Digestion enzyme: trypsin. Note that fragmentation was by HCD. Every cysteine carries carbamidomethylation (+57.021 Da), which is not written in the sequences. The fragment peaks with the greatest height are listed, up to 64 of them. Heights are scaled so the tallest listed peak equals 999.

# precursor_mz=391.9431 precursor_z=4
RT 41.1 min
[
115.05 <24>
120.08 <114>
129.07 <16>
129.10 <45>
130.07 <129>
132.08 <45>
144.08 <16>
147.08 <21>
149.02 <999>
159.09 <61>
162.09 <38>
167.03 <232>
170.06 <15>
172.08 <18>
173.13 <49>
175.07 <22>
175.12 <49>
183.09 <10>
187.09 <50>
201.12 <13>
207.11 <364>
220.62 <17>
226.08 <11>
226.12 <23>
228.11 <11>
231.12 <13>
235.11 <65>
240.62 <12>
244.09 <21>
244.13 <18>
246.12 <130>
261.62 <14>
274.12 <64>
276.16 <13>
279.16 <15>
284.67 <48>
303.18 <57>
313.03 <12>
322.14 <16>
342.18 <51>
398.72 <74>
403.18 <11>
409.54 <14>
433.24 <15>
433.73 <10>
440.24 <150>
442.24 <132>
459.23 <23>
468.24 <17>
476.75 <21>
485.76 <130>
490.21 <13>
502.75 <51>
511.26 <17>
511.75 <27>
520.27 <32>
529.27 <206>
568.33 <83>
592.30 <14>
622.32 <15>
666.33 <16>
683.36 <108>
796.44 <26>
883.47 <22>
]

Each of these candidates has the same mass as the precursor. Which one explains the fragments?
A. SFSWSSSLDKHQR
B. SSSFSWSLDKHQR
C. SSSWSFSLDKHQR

Candidate A.

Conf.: 99%
Peak assignments: imm F at 120.08 | internal SS-CO at 147.08 | imm W at 159.09 | internal SL-CO at 173.13 | internal SS at 175.07 | y1 at 175.12 | internal SL at 201.12 | a2 at 207.11 | y3 2+ at 220.62 | b2 at 235.11 | internal DK at 244.13 | internal SW-CO at 246.12 | internal SW at 274.12 | y4-NH3 2+ at 276.16 | y4 2+ at 284.67 | y2 at 303.18 | b3 at 322.14 | y5 2+ at 342.18 | y6 2+ at 398.72 | internal SSLD at 403.18 | y7-H2O 2+ at 433.24 | y7-NH3 2+ at 433.73 | y3 at 440.24 | y7 2+ at 442.24 | y8-H2O 2+ at 476.75 | y8 2+ at 485.76 | b4-H2O at 490.21 | y9-H2O 2+ at 520.27 | y9 2+ at 529.27 | y4 at 568.33 | y10 2+ at 622.32 | y5-NH3 at 666.33 | y5 at 683.36 | y6 at 796.44 | y7 at 883.47